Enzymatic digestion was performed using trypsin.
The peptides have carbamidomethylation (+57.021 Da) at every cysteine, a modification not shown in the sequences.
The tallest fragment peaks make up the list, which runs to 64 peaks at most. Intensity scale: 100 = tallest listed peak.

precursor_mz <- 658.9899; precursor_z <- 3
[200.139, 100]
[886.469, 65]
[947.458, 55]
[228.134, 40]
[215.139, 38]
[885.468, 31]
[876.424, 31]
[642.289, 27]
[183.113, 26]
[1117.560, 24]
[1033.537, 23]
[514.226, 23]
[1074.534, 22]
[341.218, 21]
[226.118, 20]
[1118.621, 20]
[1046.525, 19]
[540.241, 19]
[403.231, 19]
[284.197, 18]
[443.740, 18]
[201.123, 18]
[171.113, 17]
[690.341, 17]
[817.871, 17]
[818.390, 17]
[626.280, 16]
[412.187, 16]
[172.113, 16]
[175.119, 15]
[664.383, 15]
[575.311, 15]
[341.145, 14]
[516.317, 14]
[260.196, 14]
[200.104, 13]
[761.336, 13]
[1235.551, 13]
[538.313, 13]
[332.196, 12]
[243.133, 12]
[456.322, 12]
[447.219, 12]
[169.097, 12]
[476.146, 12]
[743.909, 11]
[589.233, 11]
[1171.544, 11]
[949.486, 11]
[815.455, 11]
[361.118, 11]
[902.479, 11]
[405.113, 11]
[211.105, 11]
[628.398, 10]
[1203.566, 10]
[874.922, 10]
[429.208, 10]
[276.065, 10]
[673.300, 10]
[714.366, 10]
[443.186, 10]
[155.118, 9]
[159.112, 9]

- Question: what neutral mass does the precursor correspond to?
  From (m/z − 1.00728) × 3 we get 1973.948 Da.

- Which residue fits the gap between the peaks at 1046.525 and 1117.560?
  That is a gap of 71.035, so it matches alanine (A) (residue mass 71.037).

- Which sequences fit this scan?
  #1 NLILDCEAVAWDKDQGK: 99%

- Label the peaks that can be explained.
  332.196: y3
447.219: y4
575.311: y5
690.341: y6
876.424: y7
947.458: y8
1046.525: y9
1117.560: y10
761.336: y13 2+
817.871: y14 2+
228.134: b2
341.218: b3
429.208: y4-H2O
211.105: b2-NH3
200.139: a2
361.118: int CEA
476.146: int DCEA

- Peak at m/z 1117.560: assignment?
  The identity of the m/z 1117.560 peak is y10: the last 10 residues (AVAWDKDQGK), charge 1+.

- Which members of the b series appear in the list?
  b2 and b3.

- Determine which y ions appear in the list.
  y3, y4, y5, y6, y7, y8, y9, y10, y13 and y14.

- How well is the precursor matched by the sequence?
  Theoretical m/z 658.9912; mass error -1.9 ppm.